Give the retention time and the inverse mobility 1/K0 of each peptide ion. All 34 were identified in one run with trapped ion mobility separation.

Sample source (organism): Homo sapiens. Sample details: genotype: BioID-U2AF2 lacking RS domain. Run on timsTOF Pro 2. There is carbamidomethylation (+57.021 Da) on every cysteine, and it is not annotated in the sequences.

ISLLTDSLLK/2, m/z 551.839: 80.1 min, 1/K0 0.902
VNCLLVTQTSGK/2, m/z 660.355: 48.2 min, 1/K0 0.974
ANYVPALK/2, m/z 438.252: 47.5 min, 1/K0 0.848
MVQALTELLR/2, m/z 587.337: 79.1 min, 1/K0 0.930
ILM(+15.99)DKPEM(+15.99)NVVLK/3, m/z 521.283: 46.9 min, 1/K0 0.871
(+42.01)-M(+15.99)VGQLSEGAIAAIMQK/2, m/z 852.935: 95.8 min, 1/K0 1.205
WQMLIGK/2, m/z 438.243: 61.5 min, 1/K0 0.824
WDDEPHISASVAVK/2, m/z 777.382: 57.1 min, 1/K0 1.050
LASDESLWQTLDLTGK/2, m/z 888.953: 88.2 min, 1/K0 1.119
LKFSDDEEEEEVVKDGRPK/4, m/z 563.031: 47.8 min, 1/K0 0.834
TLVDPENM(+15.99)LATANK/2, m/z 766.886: 55.9 min, 1/K0 1.043
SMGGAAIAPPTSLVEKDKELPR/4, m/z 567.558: 61.4 min, 1/K0 0.930
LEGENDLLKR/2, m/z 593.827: 52.7 min, 1/K0 0.917
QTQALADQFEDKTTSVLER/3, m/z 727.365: 66.0 min, 1/K0 0.936
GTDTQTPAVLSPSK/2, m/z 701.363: 44.4 min, 1/K0 0.987
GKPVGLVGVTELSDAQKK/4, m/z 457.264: 51.5 min, 1/K0 0.821
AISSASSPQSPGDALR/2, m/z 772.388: 44.0 min, 1/K0 1.038
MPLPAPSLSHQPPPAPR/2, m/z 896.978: 57.9 min, 1/K0 1.132
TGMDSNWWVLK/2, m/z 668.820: 80.6 min, 1/K0 0.973
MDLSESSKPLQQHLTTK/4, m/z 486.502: 49.8 min, 1/K0 0.838
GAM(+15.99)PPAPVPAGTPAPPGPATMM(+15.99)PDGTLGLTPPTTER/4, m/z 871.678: 80.8 min, 1/K0 1.110
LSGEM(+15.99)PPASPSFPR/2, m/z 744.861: 54.0 min, 1/K0 1.032
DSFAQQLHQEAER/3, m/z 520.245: 47.5 min, 1/K0 0.838
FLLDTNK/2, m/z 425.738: 51.8 min, 1/K0 0.791
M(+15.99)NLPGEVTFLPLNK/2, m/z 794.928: 80.4 min, 1/K0 1.057
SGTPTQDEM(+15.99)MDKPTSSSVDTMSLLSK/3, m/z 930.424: 62.6 min, 1/K0 1.039
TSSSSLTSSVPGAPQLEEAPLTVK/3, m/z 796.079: 77.4 min, 1/K0 0.941
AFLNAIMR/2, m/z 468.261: 66.6 min, 1/K0 0.851
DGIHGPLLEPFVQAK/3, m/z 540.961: 75.1 min, 1/K0 0.846
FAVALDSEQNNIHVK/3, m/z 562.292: 57.7 min, 1/K0 0.865
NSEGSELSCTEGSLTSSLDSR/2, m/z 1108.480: 63.1 min, 1/K0 1.233
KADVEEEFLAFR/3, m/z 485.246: 69.1 min, 1/K0 0.808
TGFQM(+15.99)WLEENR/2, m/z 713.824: 67.5 min, 1/K0 1.000
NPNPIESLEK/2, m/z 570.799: 53.9 min, 1/K0 0.911